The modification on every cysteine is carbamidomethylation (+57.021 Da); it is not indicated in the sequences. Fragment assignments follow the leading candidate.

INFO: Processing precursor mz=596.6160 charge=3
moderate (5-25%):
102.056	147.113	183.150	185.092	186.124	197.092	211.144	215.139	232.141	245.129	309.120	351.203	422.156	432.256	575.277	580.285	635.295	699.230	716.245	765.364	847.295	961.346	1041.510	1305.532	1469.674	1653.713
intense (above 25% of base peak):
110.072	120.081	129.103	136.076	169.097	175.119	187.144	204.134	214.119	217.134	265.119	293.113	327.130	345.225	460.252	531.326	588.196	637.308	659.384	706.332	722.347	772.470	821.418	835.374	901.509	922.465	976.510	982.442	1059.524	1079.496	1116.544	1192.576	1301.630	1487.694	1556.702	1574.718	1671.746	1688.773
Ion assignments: {"175.119": "y_1 +R", "232.141": "y_2 +G", "345.225": "y_3 +I", "460.252": "y_4 +D", "575.277": "y_5 +D", "722.347": "y_6 +F", "821.418": "y_7 +V", "922.465": "y_8 +T", "1059.524": "y_9 +H", "1116.544": "y_10 +G", "1301.630": "y_12 +NA", "1487.694": "y_14 +GE", "1574.718": "y_15 +S", "1688.773": "y_16 +N", "214.119": "b_2 +VN", "1556.702": "b_15", "1041.510": "y_9-H2O", "1469.674": "y_14-H2O", "1671.746": "y_16-NH3", "197.092": "b_2-NH3", "186.124": "a_2", "102.056": "imm. E", "110.072": "imm. H", "120.081": "imm. F"}
Best candidate: VNSGENAGHTVFDDIGR - 0.99
Precursor error: +1.5 ppm
Matched intensity: 42%
Bond coverage: 14 of 16
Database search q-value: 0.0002
Source protein: Adenylosuccinate synthetase (Tb11.02.1120, Q386E7)
Location: 97-113
Taxon: Trypanosoma brucei
Measured neutral mass: 1786.826 Da
Order not fixed by the main ion series: G4-E5, N6-A7

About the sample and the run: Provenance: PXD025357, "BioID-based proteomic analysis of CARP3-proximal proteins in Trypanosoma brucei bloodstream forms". The sample analysed here came from Trypanosoma brucei. Sample details: material: cells; time: bloodstream form. The protease here was trypsin. Note that the instrument was Q Exactive. These are deconvoluted peaks, so an ion of higher charge, the precursor included, can appear at its 1+ m/z.